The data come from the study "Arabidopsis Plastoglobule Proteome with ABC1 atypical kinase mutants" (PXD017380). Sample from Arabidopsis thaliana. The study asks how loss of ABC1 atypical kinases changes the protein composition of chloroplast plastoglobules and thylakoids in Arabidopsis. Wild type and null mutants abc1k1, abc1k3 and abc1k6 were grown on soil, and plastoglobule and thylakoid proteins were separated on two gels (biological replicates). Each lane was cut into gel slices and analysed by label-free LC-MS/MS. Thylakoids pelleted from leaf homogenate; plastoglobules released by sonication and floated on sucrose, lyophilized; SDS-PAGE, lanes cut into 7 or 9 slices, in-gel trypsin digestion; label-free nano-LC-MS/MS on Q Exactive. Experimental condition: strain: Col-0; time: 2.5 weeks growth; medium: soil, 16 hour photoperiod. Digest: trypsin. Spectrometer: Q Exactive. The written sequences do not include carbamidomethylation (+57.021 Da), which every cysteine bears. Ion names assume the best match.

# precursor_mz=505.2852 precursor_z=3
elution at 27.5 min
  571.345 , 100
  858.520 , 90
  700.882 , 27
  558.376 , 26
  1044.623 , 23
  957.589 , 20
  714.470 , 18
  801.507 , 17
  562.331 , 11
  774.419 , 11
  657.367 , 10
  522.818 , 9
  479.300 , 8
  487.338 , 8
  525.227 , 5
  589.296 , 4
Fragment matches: 487.338: y4 | 558.376: y5 +A | 714.470: y7 +GV | 801.507: y8 +S | 858.520: y9 +G | 957.589: y10 +V | 479.300: y10^2 | 1044.623: y11 +S | 522.818: y11^2 | 571.345: y12^2 +P | 657.367: y14^2 +GD | 700.882: y15^2 +S | 562.331: y12-18^2
Candidate: LSGDPSVGSGVAALRK [99%]